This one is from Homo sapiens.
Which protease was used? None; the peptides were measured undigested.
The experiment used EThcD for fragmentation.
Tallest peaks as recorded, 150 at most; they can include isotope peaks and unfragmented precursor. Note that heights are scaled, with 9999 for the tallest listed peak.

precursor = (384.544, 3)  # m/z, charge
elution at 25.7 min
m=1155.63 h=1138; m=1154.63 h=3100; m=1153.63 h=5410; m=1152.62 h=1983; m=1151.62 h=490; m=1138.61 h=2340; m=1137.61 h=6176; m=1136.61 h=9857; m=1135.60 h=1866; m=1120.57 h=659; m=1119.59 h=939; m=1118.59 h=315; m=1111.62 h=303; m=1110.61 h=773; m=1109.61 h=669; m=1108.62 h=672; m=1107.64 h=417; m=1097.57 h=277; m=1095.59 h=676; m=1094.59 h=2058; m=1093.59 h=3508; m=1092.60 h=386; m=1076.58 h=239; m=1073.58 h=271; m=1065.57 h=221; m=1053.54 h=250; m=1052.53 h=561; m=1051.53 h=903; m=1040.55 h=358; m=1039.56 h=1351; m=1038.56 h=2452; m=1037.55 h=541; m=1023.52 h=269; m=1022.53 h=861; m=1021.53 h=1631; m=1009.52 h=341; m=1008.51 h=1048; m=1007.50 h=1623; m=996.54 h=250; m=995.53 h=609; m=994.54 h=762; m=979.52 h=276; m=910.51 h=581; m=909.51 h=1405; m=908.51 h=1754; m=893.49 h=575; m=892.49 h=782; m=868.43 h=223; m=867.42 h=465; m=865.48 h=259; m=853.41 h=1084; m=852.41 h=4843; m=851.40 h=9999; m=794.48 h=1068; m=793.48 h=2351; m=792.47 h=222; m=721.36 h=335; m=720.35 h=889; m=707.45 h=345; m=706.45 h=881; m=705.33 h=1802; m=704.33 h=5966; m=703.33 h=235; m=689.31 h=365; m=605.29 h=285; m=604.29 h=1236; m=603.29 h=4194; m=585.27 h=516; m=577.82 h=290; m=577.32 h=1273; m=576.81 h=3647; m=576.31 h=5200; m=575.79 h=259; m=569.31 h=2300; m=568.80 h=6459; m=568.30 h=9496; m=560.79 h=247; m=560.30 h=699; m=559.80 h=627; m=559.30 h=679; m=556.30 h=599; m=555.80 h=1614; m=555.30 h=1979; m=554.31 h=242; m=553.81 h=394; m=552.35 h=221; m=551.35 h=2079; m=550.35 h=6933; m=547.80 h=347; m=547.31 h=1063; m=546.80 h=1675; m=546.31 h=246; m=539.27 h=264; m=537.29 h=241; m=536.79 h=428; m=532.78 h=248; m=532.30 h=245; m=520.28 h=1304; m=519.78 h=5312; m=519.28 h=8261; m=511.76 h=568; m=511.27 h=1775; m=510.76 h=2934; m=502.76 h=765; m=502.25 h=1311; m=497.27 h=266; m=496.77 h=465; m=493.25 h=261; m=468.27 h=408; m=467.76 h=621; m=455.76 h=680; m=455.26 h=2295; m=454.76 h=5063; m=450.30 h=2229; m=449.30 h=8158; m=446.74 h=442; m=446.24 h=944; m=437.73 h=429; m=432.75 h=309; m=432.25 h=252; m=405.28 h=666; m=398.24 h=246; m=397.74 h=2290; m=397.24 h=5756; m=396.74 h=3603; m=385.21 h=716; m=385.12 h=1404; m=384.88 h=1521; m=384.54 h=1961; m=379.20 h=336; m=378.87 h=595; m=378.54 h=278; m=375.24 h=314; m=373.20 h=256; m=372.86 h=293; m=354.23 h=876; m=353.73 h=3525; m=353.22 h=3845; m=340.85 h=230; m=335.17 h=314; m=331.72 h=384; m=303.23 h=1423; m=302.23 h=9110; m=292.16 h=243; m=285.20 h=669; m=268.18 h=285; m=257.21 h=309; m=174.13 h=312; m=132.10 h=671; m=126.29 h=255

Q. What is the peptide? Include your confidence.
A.
1. KRFTRSDEL - confident

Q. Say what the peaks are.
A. z7 at 851.40 | c2 at 302.23 | c8++ at 519.28 | c3 at 449.30 | z6 at 704.33 | c6++ at 397.24 | c8++ 13C at 519.78 | precursor++ at 576.31 | c7++ at 454.76 | z7+H at 852.41 | z5 at 603.29 | precursor++ 13C at 576.81 | b8++ at 510.76 | c6 at 793.48 | c7++ 13C at 455.26 | c6++ 13C at 397.74 | c3 13C at 450.30 | precursor+++ at 384.54 | z6 13C at 705.33 | b8++ 13C at 511.27 | c7 at 908.51 | z8 at 1007.50 | precursor+++ 13C at 384.88 | c2 13C at 303.23 | c7 13C at 909.51 | b8-NH3++ at 502.25 | c8++ 13C2 at 520.28 | precursor++ 13C2 at 577.32 | z5 13C at 604.29 | z7+H 13C at 853.41 | c6 13C at 794.48 | z8+H at 1008.51 | b7++ at 446.24 | y6 at 720.35 | c5 at 706.45 | b8-NH3++ 13C at 502.76 | precursor+++ 13C2 at 385.21 | c7++ 13C2 at 455.76 | y1 at 132.10 | b2 at 285.20 | precursor-NH3+++ at 378.87 | c7 13C2 at 910.51 | c8 at 1037.55 | precursor at 1151.62 | y7 at 867.42 | b7++ 13C at 446.74 | b7-NH3++ at 437.73 | c5 13C at 707.45 | z8+H 13C at 1009.52 | precursor-NH3+++ 13C at 379.20 | a2 at 257.21 | precursor++ 13C3 at 577.82 | z5 13C2 at 605.29 | b2-NH3 at 268.18 | precursor-H2O+++ at 378.54 | y8 at 1023.52 | c6++ 13C2 at 398.24 | y6-NH3 at 703.33 | y7 13C at 868.43 | c6-H at 792.47